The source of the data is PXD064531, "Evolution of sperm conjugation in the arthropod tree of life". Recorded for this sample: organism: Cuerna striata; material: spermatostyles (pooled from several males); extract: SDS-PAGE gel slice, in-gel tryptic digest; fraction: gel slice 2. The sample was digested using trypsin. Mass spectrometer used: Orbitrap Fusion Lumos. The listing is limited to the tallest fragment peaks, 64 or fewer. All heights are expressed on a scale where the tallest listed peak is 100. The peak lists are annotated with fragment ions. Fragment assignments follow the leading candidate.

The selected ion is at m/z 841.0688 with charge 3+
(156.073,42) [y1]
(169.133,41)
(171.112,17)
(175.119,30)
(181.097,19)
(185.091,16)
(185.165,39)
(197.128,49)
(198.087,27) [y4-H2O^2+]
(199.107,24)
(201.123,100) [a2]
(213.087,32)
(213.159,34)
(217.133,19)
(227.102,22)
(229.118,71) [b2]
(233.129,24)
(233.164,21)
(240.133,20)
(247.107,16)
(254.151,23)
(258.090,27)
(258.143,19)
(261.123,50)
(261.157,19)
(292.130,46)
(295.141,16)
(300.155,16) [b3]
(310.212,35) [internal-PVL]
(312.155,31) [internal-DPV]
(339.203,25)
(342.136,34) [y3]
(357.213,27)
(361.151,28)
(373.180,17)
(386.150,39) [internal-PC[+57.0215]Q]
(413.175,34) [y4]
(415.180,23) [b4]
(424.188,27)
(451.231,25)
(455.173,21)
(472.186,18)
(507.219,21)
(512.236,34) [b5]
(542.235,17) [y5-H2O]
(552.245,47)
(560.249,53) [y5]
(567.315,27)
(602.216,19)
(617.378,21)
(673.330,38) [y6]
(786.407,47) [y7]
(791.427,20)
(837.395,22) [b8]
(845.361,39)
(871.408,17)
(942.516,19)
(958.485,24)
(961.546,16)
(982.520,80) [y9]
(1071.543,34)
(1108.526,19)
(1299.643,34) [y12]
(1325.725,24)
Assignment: DLADPVPEPC[+57.0215]QSETPVLLFAGEH
Assignment confidence: 99%
Alternative assignments: n/a
Elemental formula: C111H169N27O38S
Precursor mass error: +0.1 ppm
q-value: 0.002
Protein: Amine oxidase domain-containing protein (g.28406, A0A1B6GBZ3)
Specificity: one end was not made by the enzyme